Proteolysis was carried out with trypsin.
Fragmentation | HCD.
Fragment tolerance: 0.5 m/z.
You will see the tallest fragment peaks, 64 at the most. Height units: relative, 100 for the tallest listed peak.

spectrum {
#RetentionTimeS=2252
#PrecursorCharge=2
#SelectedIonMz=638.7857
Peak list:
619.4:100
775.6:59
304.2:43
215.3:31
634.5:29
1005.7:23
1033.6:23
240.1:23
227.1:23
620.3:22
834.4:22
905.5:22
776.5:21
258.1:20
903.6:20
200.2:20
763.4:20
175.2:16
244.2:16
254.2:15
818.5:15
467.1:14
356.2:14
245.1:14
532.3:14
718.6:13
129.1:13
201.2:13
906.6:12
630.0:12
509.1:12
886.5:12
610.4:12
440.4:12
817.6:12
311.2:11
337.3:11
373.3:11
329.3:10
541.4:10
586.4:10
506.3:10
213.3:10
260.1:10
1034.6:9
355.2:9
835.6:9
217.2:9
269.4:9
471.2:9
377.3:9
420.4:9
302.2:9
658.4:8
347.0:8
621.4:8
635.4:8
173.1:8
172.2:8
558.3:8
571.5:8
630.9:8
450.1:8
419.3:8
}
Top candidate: EDEQGVSLDER - confident
Modified residues: none; Elemental formula: C50H81N15O24; Monoisotopic mass: 1275.5579 Da; Bonds covered: 7 of 10; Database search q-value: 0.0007; Source protein: GTPase Obg (obg, Q9RY66); Precursor neutral mass: 1275.557 Da
Explained peaks: 175.2 is y_1 | 217.2 is a_2 | 227.1 is b_2-H2O | 304.2 is y_2 | 356.2 is b_3-H2O | 419.3 is y_3 | 532.3 is y_4 | 619.4 is y_5 | 620.3 is y_5+i | 630.0 is p-H2O^2 | 658.4 is b_6 | 775.6 is y_7 | 776.5 is y_7+i | 903.6 is y_8